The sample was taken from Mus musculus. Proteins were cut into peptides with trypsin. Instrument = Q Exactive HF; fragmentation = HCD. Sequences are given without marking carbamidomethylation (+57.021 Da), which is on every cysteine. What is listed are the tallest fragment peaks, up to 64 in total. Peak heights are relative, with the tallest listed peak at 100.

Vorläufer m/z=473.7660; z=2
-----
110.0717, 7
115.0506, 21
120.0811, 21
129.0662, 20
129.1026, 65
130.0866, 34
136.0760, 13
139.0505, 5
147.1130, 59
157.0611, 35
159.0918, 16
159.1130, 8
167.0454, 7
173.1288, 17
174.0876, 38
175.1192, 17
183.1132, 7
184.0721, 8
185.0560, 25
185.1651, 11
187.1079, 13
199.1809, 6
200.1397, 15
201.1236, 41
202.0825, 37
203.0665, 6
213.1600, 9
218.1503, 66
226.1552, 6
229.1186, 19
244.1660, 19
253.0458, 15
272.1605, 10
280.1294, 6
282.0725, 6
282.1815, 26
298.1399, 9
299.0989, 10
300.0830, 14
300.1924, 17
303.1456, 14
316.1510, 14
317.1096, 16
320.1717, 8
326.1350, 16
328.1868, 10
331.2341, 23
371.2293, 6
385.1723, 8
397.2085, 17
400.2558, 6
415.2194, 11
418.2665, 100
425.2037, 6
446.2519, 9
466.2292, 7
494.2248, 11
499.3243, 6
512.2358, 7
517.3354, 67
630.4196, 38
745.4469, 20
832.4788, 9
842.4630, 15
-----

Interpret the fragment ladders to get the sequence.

The precursor m/z of 473.7660 at charge 2+ translates to a neutral mass of 945.517 Da.

Start at 19.018 (water plus a proton) and follow the y series from the C-terminus:
y1 147.1130: +128.0952 = K
y2 218.1503: +71.0373 = A
y3 331.2341: +113.0838 = L/I
y4 418.2665: +87.0324 = S
y5 517.3354: +99.0689 = V
y6 630.4196: +113.0842 = L/I
y7 745.4469: +115.0273 = D
y8 832.4788: +87.0319 = S
Delta (MH+ - last y): 114.05 = N

From the N-terminus, the b series, with one proton (1.007) as its origin:
b2 202.0825: +201.0752 = possibly N + S
b3 317.1096: +115.0271 = D

The assignment is NSDLVSLAK, and calculation gives its mass as 945.513 Da. The masses do not tell L from I, so that choice is not read from the ladders.

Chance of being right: 99%
Fragment matches: y_1 = 147.1130, y_2 = 218.1503, y_3 = 331.2341, y_4 = 418.2665, y_5 = 517.3354, y_6 = 630.4196, y_7 = 745.4469, y_8 = 832.4788, b_2 = 202.0825, b_3 = 317.1096, y_1-H2O = 129.1026, y_1-NH3 = 130.0866, y_2-H2O = 200.1397, y_2-NH3 = 201.1236, y_4-H2O = 400.2558, y_5-H2O = 499.3243, b_2-H2O = 184.0721, b_2-NH3 = 185.0560, b_3-H2O = 299.0989, b_3-NH3 = 300.0830, b_5-NH3 = 512.2358, a_2 = 174.0876, internal-VS-CO = 159.1130, internal-LV-CO = 185.1651, internal-VS = 187.1079, internal-SD = 203.0665, internal-LV = 213.1600, internal-DL = 229.1186, internal-SLA = 272.1605, internal-LVS-H2O = 282.1815, internal-SDL-H2O = 298.1399, internal-LVS = 300.1924, internal-SDL = 316.1510, internal-DLV = 328.1868, internal-VSLA = 371.2293, internal-SDLV = 415.2194